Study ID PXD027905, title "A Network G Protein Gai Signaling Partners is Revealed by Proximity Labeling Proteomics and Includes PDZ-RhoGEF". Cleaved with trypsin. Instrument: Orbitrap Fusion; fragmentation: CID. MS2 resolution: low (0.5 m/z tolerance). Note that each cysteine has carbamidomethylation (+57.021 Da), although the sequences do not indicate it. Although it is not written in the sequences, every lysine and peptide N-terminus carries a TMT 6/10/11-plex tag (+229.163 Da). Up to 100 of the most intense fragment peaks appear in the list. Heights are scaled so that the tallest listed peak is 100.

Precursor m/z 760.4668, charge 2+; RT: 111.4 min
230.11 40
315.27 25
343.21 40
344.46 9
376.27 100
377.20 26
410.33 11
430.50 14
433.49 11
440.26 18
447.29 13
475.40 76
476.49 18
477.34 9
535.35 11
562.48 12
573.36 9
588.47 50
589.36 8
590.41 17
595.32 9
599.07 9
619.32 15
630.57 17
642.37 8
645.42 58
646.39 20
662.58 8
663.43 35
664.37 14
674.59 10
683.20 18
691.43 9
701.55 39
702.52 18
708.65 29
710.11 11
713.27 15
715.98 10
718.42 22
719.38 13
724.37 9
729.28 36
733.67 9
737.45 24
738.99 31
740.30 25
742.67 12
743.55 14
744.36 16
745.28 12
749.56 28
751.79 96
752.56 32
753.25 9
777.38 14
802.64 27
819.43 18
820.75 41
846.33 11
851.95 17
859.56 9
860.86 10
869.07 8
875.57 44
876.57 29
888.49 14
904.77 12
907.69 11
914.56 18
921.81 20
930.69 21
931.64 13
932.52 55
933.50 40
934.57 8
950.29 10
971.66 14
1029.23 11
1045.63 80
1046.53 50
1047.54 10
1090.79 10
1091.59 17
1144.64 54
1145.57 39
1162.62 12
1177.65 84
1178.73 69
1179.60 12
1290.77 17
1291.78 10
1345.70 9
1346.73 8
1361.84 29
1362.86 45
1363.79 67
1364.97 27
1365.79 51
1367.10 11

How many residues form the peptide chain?
Length: 9 residues.

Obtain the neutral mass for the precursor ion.
The value is 1518.919 Da, the product of (m/z − 1.00728) and 2.

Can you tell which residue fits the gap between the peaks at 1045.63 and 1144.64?
The gap equals 99.01 and corresponds to valine (V), which has a residue mass of 99.07.

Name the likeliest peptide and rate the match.
ISCQTLIVK
Estimated confidence: 99%

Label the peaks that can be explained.
376.27 is y1 +K, 475.40 is y2 +V, 588.47 is y3 +I, 701.55 is y4 +L, 802.64 is y5 +T, 930.69 is y6 +Q, 1090.79 is y7 +C, 1177.65 is y8 +S, 343.21 is b1 +I, 590.41 is b3 +SC, 718.42 is b4 +Q, 819.43 is b5 +T, 932.52 is b6 +L, 1045.63 is b7 +I, 1144.64 is b8 +V, 914.56 is b6-H2O, 315.27 is a1, 751.79 is parent-H2O^2+, 377.20 is y1 iso1, 476.49 is y2 iso1, 702.52 is y4 iso1, 931.64 is y6 iso1, 933.50 is b6 iso1, 1046.53 is b7 iso1, 1145.57 is b8 iso1, 1178.73 is y8 iso1

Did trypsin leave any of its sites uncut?
Zero missed sites.

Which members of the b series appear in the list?
b1, b3, b4, b5, b6, b7 and b8.